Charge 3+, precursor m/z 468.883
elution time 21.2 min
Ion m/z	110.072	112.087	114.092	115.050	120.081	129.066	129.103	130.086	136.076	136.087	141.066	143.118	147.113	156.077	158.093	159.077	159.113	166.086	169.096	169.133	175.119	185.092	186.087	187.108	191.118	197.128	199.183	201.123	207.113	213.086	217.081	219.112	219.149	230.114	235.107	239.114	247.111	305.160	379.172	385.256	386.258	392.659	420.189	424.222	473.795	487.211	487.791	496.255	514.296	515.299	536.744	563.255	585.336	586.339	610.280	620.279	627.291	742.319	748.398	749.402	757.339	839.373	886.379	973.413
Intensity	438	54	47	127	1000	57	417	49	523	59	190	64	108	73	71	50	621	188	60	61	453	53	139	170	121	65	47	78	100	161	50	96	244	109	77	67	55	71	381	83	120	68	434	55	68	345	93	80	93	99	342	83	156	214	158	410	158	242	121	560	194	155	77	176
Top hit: GGAFVSEHGSWDR
Assignment confidence: 0.99
PTMs: none
Calculated mass: 1403.6218 Da
Cleavages seen: 9 of 12
Precursor neutral mass: 1403.627 Da
Order not shown by the fragments: S10-D12
Assignments:
| m/z | ion |
|---|---|
| 110.072 | Imm-H |
| 112.087 | Imm-R-NH3 |
| 115.050 | b2 |
| 120.081 | Imm-F |
| 158.093 | a3 |
| 175.119 | y1 |
| 186.087 | b3 |
| 379.172 | y6²⁺ |
| 487.211 | y8²⁺ |
| 536.744 | y9²⁺ |
| 563.255 | y4 |
| 610.280 | y10²⁺ |
| 620.279 | y5 |
| 757.339 | y6 |
| 886.379 | y7 |
| 973.413 | y8 |
Further peaks fit a co-eluting peptide: VPDMSAYR [z=2] - b2 197.128, y4 496.255, y5 627.291, y6 742.319, y7 839.373

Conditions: Cleavage enzyme: trypsin. Mass spectrometer: Q Exactive. Fragmentation method: HCD.